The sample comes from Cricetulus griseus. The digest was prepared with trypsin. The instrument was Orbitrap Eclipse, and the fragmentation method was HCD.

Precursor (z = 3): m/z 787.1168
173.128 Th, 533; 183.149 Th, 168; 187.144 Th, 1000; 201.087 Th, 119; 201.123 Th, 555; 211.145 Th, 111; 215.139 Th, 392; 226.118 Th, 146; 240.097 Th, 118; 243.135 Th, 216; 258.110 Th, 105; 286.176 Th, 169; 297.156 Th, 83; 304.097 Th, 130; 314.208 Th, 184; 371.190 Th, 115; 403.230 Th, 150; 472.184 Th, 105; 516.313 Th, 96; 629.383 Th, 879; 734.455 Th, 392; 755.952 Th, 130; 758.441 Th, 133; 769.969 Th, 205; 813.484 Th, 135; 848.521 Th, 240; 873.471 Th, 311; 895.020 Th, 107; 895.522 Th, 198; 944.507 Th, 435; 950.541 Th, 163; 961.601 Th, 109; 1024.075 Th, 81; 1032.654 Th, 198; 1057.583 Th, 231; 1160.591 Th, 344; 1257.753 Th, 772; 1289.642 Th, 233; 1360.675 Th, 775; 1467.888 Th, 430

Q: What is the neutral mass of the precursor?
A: With 1.00728 as the proton mass, (m/z − 1.00728) × 3 = 2358.329 Da.

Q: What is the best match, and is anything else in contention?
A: SLIEQYSAPLPQAIFLELAKK [90%]

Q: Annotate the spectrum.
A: {"629.383": "y11^2+", "1257.753": "y11", "201.123": "b2", "173.128": "a2", "1467.888": "y13", "215.139": "internal-IE-CO", "734.455": "y13^2+", "848.521": "y7", "243.135": "internal-IE", "769.969": "y14^2+", "895.522": "y16^2+ M+1", "1032.654": "y9", "314.208": "b3", "286.176": "y5-NH3^2+", "183.149": "internal-PL-CO", "950.541": "y17-NH3^2+", "226.118": "internal-PQ", "813.484": "y15^2+", "240.097": "internal-EQ-H2O", "371.190": "internal-IEQ", "211.145": "internal-PL", "961.601": "y8", "895.020": "y16^2+", "258.110": "internal-EQ", "297.156": "internal-PQA"}

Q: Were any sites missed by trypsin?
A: Yes, 1; the enzyme did not cut after K20.

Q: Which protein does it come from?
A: Farnesyl pyrophosphate synthase (Fdps, A0A9J7HAE3), residues 394 to 414; it is shared, with other genes numbering 1.

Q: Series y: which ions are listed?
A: y7, y8, y9, y11, y13, y14, y15 and y16.